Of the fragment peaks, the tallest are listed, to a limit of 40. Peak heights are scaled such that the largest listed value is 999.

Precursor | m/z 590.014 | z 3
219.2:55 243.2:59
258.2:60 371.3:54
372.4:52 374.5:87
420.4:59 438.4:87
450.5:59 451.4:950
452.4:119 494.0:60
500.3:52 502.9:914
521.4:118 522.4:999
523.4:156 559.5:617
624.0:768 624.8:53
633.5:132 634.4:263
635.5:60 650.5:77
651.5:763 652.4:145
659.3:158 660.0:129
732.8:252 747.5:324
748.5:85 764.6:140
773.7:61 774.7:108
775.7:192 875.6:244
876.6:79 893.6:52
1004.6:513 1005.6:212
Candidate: [iTRAQ8plex]-DTLLQELEAK[iTRAQ8plex], probability 99%
Modified residues: an iTRAQ 8-plex tag on the N-terminus and an iTRAQ 8-plex tag on K10; Theoretical neutral mass: 1767.0239 Da; Share of listed intensity explained: 87%; Backbone bonds with an ion: 9 of 9; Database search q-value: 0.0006; Protein: GRIP and coiled-coil domain-containing protein 2 (Gcc2, D3ZZL9); Neutral mass: 1767.020 Da
Fragment annotation:
y2 522.4
y1 451.4
b6++ 502.9
b8++ 624.0
y3 651.5
b7++ 559.5
b6 1004.6
b4 747.5
b3 634.4
b5 875.6
b6 M+1 1005.6
b9++ 659.3
y2 M+1 523.4
y3 M+1 652.4
y4 764.6
y3-H2O 633.5
y1 M+1 452.4
b2 521.4
b5++ or y5-H2O++ 438.4
b4++ 374.5
b4 M+1 748.5
b9-H2O++ 650.5
b3 M+1 635.5
b6-H2O++ 494.0
b1 420.4
y5 893.6

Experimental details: Sample source (organism): Rattus rattus. The sample: material: INS-1E insulinoma cells; strain: INS-1E. Digested with trypsin. The mass spectrometer used was LTQ Orbitrap Velos, with CID as the fragmentation method. Low-resolution MS/MS; allow 0.5 m/z on fragment masses.